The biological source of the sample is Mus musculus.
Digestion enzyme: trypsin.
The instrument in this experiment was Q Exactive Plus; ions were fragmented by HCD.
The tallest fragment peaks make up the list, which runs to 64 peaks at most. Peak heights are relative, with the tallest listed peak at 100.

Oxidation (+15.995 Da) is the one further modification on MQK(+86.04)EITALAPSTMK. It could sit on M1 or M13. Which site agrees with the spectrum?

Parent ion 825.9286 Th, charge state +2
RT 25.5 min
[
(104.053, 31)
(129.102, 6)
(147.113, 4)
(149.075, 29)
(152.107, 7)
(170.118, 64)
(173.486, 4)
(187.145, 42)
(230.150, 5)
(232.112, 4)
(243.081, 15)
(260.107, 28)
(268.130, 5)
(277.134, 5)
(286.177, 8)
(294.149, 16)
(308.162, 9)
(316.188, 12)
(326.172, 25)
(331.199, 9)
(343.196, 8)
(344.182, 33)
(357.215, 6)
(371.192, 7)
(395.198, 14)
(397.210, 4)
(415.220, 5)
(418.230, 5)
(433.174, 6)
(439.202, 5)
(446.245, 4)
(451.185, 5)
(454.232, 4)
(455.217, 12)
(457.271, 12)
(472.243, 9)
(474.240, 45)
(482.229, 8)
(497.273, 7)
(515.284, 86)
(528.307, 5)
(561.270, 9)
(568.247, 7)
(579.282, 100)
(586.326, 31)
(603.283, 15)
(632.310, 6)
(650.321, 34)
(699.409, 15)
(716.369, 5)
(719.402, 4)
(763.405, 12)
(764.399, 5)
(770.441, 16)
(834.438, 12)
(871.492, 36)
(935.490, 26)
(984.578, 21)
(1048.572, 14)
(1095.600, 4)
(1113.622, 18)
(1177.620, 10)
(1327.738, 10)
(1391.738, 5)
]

b3 at 474.240, y5 at 579.282 and y6 at 650.321: consistent with M13, not with M1. The modification resides on M13; written in full, MQK(+86.04)EITALAPSTM(+15.99)K.

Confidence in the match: fairly high
Peaks accounted for: 104.053 immonium M | 129.102 y1-H2O | 147.113 y1 | 230.150 y2-CH4SO | 232.112 a2 | 243.081 b2-NH3 | 260.107 b2 | 286.177 internal ITA | 294.149 y2 | 316.188 internal K(+86.04)E-CO | 326.172 internal K(+86.04)E-H2O | 331.199 y3-CH4SO | 343.196 internal QK(+86.04) | 344.182 internal K(+86.04)E | 357.215 internal TALA | 395.198 y3 | 415.220 internal EITA | 418.230 y4-CH4SO | 433.174 internal PSTM(+15.99) | 446.245 a3 | 454.232 internal QK(+86.04)E-H2O | 457.271 internal K(+86.04)EI | 472.243 internal QK(+86.04)E | 474.240 b3 | 482.229 y4 | 515.284 y5-CH4SO | 561.270 y5-H2O | 579.282 y5 | 603.283 b4 | 632.310 y6-H2O | 650.321 y6 | 699.409 y7-CH4SO | 716.369 b5 | 763.405 y7 | 770.441 y8-CH4SO | 834.438 y8 | 871.492 y9-CH4SO | 935.490 y9 | 984.578 y10-CH4SO | 1048.572 y10 | 1113.622 y11-CH4SO | 1177.620 y11 | 1391.738 y12